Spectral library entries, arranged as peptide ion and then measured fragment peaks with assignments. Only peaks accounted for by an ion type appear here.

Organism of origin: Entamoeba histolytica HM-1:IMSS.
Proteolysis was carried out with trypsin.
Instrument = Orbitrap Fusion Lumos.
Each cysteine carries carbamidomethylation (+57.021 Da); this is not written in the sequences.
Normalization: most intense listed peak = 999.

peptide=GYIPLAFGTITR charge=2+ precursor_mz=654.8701
#1 mz[136.076] = 296 <immonium Y>
#2 mz[157.134] = 44 <int LA-CO>
#3 mz[175.119] = 81 <y_1>
#4 mz[183.149] = 315 <int IP-CO>
#5 mz[185.128] = 33 <int LA>
#6 mz[193.097] = 248 <a_2>
#7 mz[197.129] = 40 <int TI-H2O>
#8 mz[211.144] = 196 <int IP>
#9 mz[215.139] = 74 <int TI>
#10 mz[221.092] = 231 <b_2>
#11 mz[276.135] = 71 <int AFG>
#12 mz[282.181] = 115 <int PLA>
#13 mz[389.219] = 30 <int LAFG>
#14 mz[488.285] = 162 <y_9(2+)>
#15 mz[547.320] = 154 <y_5>
#16 mz[694.388] = 237 <y_6>
#17 mz[765.425] = 503 <y_7>
#18 mz[878.508] = 220 <y_8>
#19 mz[957.549] = 31 <y_9-H2O>
#20 mz[958.539] = 29 <y_9-NH3>
#21 mz[975.562] = 999 <y_9>
Estimated confidence: secure

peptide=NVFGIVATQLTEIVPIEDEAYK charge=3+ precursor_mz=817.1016
#1 mz[183.149] = 121 <int PI-CO>
#2 mz[186.124] = 582 <a_2>
#3 mz[197.128] = 29 <int VP>
#4 mz[211.144] = 47 <int PI>
#5 mz[214.119] = 318 <b_2>
#6 mz[215.139] = 34 <int LT>
#7 mz[230.114] = 38 <int TQ>
#8 mz[231.098] = 56 <int TE>
#9 mz[243.134] = 23 <int EI>
#10 mz[301.151] = 25 <int ATQ>
#11 mz[310.176] = 37 <y_2>
#12 mz[318.182] = 39 <int FGI>
#13 mz[340.187] = 78 <int PIE>
#14 mz[344.181] = 34 <int LTE>
#15 mz[361.187] = 115 <b_3>
#16 mz[381.214] = 62 <y_3>
#17 mz[417.251] = 29 <int VFGI>
#18 mz[418.209] = 98 <b_4>
#19 mz[455.214] = 86 <int PIED>
#20 mz[457.263] = 24 <int LTEI>
#21 mz[482.735] = 209 <y_8(2+)>
#22 mz[503.297] = 49 <a_5>
#23 mz[510.255] = 70 <y_4>
#24 mz[531.293] = 114 <b_5>
#25 mz[584.257] = 74 <int PIEDE>
#26 mz[613.333] = 27 <b_6-NH3>
#27 mz[625.282] = 68 <y_5>
#28 mz[630.362] = 50 <b_6>
#29 mz[655.292] = 138 <int PIEDEA>
#30 mz[684.368] = 36 <b_7-NH3>
#31 mz[701.401] = 36 <b_7>
#32 mz[754.321] = 139 <y_6>
#33 mz[784.436] = 27 <b_8-H2O>
#34 mz[802.452] = 24 <b_8>
#35 mz[867.407] = 70 <y_7>
#36 mz[912.491] = 24 <b_9-H2O>
#37 mz[930.505] = 49 <b_9>
#38 mz[946.451] = 24 <y_8-H2O>
#39 mz[964.461] = 999 <y_8>
#40 mz[1026.570] = 23 <b_10-NH3>
#41 mz[1063.530] = 223 <y_9>
#42 mz[1126.630] = 30 <b_11-H2O>
#43 mz[1176.611] = 98 <y_10>
#44 mz[1255.666] = 46 <b_12-H2O>
#45 mz[1305.655] = 54 <y_11>
#46 mz[1406.707] = 81 <y_12>
#47 mz[1519.792] = 29 <y_13>
Estimated confidence: secure